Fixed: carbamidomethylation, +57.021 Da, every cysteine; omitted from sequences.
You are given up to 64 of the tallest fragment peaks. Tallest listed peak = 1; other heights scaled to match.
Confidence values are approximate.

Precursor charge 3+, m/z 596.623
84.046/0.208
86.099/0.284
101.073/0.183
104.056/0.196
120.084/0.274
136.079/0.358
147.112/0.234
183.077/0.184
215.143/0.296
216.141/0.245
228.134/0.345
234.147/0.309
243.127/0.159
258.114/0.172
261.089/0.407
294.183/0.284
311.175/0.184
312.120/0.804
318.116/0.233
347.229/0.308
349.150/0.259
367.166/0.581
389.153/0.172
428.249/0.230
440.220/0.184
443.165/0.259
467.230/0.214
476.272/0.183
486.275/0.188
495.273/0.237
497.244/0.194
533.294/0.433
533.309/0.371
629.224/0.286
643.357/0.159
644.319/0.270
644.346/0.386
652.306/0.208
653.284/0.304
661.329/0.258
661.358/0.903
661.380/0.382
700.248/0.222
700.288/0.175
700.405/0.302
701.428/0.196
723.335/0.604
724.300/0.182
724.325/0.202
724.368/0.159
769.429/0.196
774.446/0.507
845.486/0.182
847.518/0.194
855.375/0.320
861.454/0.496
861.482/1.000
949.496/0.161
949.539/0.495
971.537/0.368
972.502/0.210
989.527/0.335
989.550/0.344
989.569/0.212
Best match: (-17.03)-QAEMEGAVQSIQGELSK
Certainty: secure, 99%
Alternative assignments: none close
Theoretical neutral mass: 1786.8407 Da
Explained intensity: 38%
Bond coverage: 14 of 16
Source protein: Caveolae-associated protein 1 (CAVIN1, Q6NZI2)
Residues: 79-95
Precursor neutral mass: 1786.847 Da
Ion assignments: 147.11 is y1, 234.15 is y2, 347.23 is y3, 476.27 is y4, 533.29 is y5, 661.36 is y6, 774.45 is y7, 861.45 is y8, 989.53 is y9, 495.27 is y9^2+, 183.08 is b2, 312.12 is b3, 443.17 is b4, 629.22 is b6, 700.25 is b7, 644.32 is y6-NH3, 972.50 is y9-NH3, 84.05 is a1, 228.13 is internal GAV, 428.25 is internal VQSI, 86.10 is imm L/I, 101.07 is imm Q

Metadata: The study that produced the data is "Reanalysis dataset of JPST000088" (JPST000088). Derived from Homo sapiens. Enzyme: trypsin. Recorded on TripleTOF 5600.